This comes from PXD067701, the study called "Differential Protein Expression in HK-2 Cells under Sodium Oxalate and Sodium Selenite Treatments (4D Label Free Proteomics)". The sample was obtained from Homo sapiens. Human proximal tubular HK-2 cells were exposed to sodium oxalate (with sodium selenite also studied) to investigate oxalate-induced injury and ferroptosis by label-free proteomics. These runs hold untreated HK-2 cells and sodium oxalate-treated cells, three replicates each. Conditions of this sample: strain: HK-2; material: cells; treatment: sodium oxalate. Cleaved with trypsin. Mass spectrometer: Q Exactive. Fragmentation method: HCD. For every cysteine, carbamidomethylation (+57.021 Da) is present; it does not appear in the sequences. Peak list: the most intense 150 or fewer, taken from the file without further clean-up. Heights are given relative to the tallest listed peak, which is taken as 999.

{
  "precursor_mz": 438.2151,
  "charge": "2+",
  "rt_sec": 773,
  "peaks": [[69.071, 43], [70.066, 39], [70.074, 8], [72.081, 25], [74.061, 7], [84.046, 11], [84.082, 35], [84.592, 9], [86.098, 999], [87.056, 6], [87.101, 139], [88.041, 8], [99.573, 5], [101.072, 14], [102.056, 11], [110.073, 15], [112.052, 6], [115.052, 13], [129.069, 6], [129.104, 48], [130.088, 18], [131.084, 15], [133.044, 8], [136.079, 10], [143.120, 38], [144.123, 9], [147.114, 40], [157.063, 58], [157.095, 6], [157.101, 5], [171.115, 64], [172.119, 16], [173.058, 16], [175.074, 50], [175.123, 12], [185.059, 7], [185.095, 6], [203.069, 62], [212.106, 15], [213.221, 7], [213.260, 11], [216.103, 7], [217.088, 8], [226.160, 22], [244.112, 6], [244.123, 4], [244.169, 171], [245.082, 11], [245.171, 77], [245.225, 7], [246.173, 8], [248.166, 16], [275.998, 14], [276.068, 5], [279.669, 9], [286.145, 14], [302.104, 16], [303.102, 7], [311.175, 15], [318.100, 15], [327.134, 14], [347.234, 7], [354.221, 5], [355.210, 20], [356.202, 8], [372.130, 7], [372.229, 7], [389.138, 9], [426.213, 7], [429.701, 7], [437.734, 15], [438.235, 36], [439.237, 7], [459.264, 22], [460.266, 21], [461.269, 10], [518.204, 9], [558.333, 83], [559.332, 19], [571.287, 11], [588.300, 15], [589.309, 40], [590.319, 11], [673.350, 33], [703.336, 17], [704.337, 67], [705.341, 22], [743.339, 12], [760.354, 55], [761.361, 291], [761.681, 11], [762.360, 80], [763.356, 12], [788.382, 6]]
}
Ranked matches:
- SDDPNVTK, probability 0.50
What each peak is: 70.066 -> P immonium, 72.081 -> V immonium, 74.061 -> T immonium, 84.082 -> K-NH3 immonium, 87.056 -> N immonium, 88.041 -> D immonium, 130.088 -> y1-NH3+, 147.114 -> y1+, 175.074 -> a2+, 185.059 -> b2-H2O+, 203.069 -> b2+, 279.669 -> y5++, 347.234 -> y3+, 429.701 -> parent-NH3++, 558.333 -> y5+, 559.332 -> y5+ isotope, 673.350 -> y6+, 788.382 -> y7+